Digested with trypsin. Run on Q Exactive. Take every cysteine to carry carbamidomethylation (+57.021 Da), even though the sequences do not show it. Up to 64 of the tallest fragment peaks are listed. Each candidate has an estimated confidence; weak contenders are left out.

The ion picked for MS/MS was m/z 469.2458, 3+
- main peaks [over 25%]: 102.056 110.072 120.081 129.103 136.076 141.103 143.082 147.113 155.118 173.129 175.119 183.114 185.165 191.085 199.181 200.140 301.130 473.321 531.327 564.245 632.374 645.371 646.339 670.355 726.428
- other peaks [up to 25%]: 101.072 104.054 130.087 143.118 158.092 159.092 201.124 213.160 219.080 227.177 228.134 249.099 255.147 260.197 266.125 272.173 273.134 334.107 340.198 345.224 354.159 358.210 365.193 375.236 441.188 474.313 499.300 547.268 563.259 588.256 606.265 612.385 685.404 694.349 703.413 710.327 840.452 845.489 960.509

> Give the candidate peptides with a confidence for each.
1. NISMDSIGDKIGR (prob. 90%)

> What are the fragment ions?
104.054 (imm(M)), 158.092 (y1-NH3), 175.119 (y1), 200.140 (a2), 228.134 (b2), 334.107 (internal SMD), 345.224 (y3), 473.321 (y4), 645.371 (y6), 646.339 (y12²⁺), 845.489 (y8), 960.509 (y9)
Looks chimeric with: HYASFPATGVSLR (3+, m/z 469.25): 301.130 (b2), 375.236 (y3), 531.327 (y5), 606.265 (b5), 632.374 (y6), 703.413 (y7)